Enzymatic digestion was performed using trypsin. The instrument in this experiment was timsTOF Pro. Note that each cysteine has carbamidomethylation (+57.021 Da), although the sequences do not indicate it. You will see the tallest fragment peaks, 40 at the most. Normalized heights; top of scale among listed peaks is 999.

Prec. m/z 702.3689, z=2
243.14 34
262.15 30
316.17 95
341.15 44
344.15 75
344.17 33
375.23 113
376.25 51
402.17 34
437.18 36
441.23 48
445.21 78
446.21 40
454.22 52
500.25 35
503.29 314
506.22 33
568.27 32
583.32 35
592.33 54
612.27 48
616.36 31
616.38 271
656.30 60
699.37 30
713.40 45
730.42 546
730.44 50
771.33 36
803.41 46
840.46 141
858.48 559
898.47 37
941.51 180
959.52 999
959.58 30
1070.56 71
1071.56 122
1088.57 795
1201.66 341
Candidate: AMLETQNIQTVR (confidence 99%)
Formula: C58H102N18O20S | Calculated mass: 1402.7238 Da | Explained intensity: 84% | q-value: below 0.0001 | Order taken from the database: A1-M2, T10-R12
Peak assignments:
959.52: y8
1088.57: y9
858.48: y7
730.42: y6
1201.66: y10
503.29: y4
616.38: y5
941.51: y8-H2O
840.46: y7-H2O
375.23: y3
316.17: b3
445.21: b4
344.15: internal TQN
1070.56: y9-H2O
656.30: b6-H2O
592.33: y10-H2O^2+
713.40: y6-NH3
771.33: b7-NH3